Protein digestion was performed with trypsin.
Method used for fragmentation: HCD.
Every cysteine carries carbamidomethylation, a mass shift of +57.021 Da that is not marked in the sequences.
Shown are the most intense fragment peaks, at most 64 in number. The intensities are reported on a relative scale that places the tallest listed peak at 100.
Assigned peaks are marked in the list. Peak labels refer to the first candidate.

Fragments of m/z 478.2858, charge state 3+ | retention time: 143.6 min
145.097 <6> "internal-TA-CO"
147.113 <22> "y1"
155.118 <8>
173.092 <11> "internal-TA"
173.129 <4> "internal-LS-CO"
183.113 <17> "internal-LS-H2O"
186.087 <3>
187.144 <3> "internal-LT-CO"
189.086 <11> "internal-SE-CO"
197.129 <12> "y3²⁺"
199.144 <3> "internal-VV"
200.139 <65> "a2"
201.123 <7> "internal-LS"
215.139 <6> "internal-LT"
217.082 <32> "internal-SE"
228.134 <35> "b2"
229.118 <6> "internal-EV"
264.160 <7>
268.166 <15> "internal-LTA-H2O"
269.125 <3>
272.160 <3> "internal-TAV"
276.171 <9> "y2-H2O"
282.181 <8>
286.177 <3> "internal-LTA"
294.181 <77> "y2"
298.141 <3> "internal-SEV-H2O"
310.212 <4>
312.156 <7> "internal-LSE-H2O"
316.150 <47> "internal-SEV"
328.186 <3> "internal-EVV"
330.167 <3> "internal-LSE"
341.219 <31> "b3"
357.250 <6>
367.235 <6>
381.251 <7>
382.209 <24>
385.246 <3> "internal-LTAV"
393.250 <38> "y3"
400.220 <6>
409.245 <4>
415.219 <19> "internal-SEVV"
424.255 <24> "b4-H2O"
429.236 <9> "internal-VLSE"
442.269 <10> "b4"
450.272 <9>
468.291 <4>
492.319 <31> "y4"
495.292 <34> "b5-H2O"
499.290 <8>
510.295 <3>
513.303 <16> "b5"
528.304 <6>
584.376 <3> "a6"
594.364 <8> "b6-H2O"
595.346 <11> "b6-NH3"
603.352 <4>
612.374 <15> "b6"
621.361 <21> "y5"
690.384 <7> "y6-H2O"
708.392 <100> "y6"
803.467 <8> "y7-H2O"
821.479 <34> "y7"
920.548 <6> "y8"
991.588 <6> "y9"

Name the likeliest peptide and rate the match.
* NLLTAVLSEVVFK, probable
* NLITAVLSEVVFK, unlikely
The I/L forms fit the peaks equally well.

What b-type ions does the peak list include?
b2, b3, b4, b5 and b6.

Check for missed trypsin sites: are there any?
Missed cleavages: none.

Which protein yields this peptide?
Uncharacterized protein (B9G79_07285, A0A1Z3ND90, Bdellovibrio bacteriovorus), residues 389 to 401; the same sequence is also encoded elsewhere (other genes: 2).